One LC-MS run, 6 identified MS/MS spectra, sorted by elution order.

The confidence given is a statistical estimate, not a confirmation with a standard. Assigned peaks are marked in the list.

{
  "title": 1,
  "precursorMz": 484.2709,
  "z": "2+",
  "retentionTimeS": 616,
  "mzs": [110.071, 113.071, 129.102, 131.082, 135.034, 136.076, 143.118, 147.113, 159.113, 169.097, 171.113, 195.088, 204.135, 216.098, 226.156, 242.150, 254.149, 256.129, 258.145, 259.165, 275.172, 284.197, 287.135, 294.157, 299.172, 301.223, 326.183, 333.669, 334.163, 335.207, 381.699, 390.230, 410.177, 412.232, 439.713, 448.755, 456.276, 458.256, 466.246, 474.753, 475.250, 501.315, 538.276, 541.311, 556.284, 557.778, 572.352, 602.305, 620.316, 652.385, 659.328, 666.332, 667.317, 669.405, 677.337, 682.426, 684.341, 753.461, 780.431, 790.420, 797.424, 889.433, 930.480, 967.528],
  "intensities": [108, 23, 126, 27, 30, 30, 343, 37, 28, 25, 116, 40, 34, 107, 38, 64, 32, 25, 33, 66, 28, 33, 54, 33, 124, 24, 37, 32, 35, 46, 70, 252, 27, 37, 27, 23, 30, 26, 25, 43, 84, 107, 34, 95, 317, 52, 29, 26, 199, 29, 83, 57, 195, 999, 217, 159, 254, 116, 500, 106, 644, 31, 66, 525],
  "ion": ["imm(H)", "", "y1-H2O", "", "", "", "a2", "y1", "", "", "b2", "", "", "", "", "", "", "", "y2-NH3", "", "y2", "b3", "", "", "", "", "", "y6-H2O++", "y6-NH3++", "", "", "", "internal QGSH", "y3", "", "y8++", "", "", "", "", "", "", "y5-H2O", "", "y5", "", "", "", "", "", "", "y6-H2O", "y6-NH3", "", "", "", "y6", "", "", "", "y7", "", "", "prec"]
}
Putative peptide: AVIQGSHQK
Reliability: 99%
Probable second peptide in the scan: AVQPAPTRK (2+), giving b3 299.172, y4 501.315, y5 572.352, y6 669.405

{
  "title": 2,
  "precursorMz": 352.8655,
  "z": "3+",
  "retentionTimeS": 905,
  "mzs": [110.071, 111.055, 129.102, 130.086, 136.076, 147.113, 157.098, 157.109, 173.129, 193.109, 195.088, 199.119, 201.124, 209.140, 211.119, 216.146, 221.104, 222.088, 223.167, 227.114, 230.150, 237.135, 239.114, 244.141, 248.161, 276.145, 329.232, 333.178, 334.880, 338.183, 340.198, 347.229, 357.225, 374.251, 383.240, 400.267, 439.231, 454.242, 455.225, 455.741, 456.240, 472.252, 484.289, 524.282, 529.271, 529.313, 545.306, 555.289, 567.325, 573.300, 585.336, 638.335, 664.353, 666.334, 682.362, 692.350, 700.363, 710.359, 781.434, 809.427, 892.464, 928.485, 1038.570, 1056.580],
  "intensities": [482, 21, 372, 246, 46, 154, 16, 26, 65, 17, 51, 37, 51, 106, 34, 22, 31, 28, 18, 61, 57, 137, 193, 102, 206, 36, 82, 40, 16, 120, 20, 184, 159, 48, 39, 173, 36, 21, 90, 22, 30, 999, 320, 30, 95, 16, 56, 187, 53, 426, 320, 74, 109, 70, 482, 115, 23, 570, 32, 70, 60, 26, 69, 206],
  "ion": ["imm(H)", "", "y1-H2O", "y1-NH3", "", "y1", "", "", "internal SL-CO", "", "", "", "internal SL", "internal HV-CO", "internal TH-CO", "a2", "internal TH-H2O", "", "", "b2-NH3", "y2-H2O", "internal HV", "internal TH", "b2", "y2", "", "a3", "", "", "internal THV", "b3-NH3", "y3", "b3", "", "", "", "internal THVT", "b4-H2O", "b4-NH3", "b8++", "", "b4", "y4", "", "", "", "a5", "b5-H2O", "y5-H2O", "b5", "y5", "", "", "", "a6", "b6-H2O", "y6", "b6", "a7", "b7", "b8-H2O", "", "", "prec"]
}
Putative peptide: RSLDTHVTK
Reliability: 99%

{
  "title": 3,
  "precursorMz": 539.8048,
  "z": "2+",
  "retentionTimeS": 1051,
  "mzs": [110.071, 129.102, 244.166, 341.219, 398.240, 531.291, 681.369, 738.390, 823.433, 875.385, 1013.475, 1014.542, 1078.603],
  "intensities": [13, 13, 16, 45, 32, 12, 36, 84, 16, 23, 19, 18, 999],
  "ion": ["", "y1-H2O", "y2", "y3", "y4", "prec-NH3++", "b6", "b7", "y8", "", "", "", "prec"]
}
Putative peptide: RVPQAEGPPK
Reliability: 90%

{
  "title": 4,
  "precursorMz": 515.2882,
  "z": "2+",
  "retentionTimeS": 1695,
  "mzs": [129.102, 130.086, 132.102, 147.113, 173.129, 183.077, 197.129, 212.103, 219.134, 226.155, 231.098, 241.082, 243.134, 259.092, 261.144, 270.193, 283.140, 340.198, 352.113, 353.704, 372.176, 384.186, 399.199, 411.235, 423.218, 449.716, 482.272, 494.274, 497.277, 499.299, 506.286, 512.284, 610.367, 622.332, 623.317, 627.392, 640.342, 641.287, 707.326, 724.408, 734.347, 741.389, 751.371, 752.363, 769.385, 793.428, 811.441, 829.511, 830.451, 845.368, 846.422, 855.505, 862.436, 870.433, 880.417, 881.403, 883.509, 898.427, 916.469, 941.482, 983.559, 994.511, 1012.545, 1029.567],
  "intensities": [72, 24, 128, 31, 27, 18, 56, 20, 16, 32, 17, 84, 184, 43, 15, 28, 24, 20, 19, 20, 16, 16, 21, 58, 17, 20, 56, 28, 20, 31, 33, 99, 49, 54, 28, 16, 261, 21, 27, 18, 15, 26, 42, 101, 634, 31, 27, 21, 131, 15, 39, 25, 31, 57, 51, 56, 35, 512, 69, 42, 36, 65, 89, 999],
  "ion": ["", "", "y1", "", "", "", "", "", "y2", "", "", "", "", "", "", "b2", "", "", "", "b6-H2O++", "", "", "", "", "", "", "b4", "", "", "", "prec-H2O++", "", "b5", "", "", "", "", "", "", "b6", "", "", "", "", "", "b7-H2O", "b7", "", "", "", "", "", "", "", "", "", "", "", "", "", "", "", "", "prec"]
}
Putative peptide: RLPDKNSSL
Reliability: 90%
Probable second peptide in the scan: KPNATQEEL (2+), giving b2 226.155, y2 261.144, b3 340.198, b4 411.235, b5 512.284, b6 640.342, b7 769.385, b8 898.427

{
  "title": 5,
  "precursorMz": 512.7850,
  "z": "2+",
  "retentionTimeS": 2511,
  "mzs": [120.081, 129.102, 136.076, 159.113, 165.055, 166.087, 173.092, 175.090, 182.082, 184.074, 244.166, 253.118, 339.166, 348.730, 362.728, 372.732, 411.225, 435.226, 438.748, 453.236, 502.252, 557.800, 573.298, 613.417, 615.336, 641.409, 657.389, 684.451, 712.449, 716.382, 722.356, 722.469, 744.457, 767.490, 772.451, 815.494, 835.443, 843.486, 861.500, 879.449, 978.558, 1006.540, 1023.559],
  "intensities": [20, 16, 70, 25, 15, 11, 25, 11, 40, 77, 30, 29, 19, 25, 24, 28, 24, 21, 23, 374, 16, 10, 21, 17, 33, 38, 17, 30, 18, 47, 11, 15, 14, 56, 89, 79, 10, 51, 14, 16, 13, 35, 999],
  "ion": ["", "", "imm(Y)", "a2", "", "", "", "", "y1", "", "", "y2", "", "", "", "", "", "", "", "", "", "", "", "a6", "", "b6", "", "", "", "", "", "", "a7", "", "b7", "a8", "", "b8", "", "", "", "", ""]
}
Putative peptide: SVRKGIMAY
Reliability: 90%
Probable second peptide in the scan: GSYTLEEPK (2+), giving y2 244.166, y4 502.252, y5 615.336, y6 716.382, y7 879.449

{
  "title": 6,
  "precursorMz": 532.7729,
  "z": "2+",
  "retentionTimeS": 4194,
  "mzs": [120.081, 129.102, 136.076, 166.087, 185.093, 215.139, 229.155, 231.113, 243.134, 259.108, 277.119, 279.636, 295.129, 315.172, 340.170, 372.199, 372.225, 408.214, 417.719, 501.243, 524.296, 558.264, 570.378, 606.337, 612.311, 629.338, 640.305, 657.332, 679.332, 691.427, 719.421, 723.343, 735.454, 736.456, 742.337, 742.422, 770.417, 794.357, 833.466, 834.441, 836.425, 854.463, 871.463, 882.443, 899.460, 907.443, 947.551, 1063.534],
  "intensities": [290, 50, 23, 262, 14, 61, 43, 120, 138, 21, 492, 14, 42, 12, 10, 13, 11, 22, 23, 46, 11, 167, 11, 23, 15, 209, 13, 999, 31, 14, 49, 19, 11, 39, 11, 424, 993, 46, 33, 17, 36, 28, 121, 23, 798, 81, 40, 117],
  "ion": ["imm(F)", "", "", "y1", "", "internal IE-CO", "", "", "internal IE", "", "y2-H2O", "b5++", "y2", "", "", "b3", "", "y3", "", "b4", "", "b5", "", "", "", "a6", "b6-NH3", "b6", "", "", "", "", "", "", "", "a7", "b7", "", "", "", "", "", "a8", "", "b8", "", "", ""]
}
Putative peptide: RTNEGVIEF
Reliability: 99%

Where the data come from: Derived from Homo sapiens. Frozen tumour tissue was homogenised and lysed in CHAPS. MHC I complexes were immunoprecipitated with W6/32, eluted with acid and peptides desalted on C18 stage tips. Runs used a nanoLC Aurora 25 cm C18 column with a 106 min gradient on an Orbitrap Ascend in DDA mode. Sample details: material: primary tumor tissue (colon); clinical group: colorectal adenocarcinoma; extract: HLA class I peptides (W6/32 immunoprecipitation). The peptides went into the measurement without being digested by a protease. Recorded on Orbitrap Ascend.